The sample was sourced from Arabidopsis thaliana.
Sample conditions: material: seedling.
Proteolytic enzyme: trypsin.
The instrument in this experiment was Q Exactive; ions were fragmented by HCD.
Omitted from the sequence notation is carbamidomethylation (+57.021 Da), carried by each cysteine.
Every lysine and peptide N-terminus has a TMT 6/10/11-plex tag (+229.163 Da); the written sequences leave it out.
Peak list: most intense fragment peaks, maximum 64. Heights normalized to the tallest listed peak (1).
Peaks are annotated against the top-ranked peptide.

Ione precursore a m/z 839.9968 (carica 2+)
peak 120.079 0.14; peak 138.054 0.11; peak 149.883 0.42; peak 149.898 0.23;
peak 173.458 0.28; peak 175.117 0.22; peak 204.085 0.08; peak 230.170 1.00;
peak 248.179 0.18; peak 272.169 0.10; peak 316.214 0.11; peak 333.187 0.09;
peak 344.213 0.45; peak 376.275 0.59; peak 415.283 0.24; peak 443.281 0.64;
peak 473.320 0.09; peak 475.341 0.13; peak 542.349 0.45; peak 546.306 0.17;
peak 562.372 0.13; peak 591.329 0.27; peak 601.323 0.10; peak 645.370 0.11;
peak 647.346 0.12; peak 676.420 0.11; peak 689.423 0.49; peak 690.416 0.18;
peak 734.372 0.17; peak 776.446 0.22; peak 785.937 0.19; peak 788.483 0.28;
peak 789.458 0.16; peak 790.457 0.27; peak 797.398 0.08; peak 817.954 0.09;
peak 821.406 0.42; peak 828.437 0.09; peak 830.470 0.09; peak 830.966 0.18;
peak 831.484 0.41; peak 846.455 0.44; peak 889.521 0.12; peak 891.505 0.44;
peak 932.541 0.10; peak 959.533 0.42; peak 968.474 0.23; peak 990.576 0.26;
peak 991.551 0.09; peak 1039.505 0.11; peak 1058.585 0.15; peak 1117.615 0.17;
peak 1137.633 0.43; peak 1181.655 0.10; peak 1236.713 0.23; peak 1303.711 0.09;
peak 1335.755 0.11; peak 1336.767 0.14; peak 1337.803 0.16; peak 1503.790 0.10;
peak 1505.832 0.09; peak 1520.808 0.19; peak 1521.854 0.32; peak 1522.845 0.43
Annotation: 376.275 -> y1 +K; 475.341 -> y2 +V; 562.372 -> y3 +S; 676.420 -> y4 +N; 790.457 -> y5 +N; 891.505 -> y6 +T; 990.576 -> y7 +V; 1137.633 -> y8 +F; 1236.713 -> y9 +V; 344.213 -> b1 +N; 443.281 -> b2 +V; 542.349 -> b3 +V; 689.423 -> b4 +F; 788.483 -> b5 +V; 889.521 -> b6 +T; 1117.615 -> b8 +NN; 1303.711 -> b10 +SV; 316.214 -> a1; 415.283 -> a2; 831.484 -> precursor-NH3^2; 120.079 -> imm(F); 230.170 -> cleaved tag
Candidate: NVVFVTNNSVK [0.99]
Chemical formula: C70[13C]8H129N17[15N]2O21
Cleavages seen: 10 of 10
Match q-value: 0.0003
Precursor neutral mass: 1677.979 Da